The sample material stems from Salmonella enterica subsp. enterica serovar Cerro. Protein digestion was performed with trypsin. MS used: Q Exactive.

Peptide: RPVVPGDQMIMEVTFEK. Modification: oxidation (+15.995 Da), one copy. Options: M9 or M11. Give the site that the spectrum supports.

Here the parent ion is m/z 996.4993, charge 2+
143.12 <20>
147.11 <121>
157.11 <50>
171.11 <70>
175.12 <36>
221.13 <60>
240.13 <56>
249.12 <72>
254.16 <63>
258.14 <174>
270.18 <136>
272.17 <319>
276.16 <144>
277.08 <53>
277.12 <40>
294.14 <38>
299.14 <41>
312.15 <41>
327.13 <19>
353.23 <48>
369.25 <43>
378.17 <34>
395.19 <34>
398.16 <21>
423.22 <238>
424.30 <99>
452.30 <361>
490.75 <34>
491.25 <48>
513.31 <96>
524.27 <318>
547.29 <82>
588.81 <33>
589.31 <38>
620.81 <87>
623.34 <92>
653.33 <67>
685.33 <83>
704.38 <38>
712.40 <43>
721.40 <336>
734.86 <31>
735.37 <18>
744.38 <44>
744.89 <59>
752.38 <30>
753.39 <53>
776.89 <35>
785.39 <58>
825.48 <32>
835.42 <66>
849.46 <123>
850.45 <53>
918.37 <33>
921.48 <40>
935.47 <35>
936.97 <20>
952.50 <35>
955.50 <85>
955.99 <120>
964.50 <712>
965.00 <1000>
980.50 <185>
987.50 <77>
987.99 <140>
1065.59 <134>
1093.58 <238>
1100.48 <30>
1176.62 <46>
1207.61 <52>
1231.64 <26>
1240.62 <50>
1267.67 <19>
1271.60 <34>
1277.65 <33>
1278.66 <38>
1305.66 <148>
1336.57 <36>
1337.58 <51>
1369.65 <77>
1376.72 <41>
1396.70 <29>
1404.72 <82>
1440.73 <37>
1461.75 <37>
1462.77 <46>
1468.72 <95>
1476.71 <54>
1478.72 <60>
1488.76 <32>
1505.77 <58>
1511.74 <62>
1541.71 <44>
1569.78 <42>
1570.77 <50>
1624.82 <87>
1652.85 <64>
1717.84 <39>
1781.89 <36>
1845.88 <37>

The modification is placed on M11, which gives RPVVPGDQMIM(+15.99)EVTFEK. The fragment evidence, b10²⁺ at 547.29, b9 at 980.50 and b10 at 1093.58, agrees with M11 but not with M9.

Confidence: confident
Peak assignments: y1 (147.11), b2 (254.16), y2-H2O (258.14), y2 (276.16), b3 (353.23), int TFE (378.17), y3 (423.22), a4 (424.30), b4 (452.30), b9²⁺ (490.75), y4 (524.27), b10²⁺ (547.29), b11²⁺ (620.81), y5 (623.34), b12²⁺ (685.33), b7-NH3 (704.38), b7 (721.40), b13²⁺ (734.86), y6 (752.38), b14²⁺ (785.39), y7-CH4SO (835.42), b8 (849.46), a9 (952.50), p-CH4SO²⁺ (964.50), p-CH4SO²⁺+i (965.00), b9 (980.50), p-H2O²⁺ (987.50), p-NH3²⁺ (987.99), a10 (1065.59), b10 (1093.58), b11-CH4SO (1176.62), y10-CH4SO (1207.61), b11 (1240.62), y10 (1271.60), b12-CH4SO (1305.66), b12 (1369.65), a13 (1440.73), b13 (1468.72), b14-CH4SO (1505.77), b14 (1569.78), b14+i (1570.77), b15-CH4SO (1652.85), b16-CH4SO (1781.89), b16 (1845.88)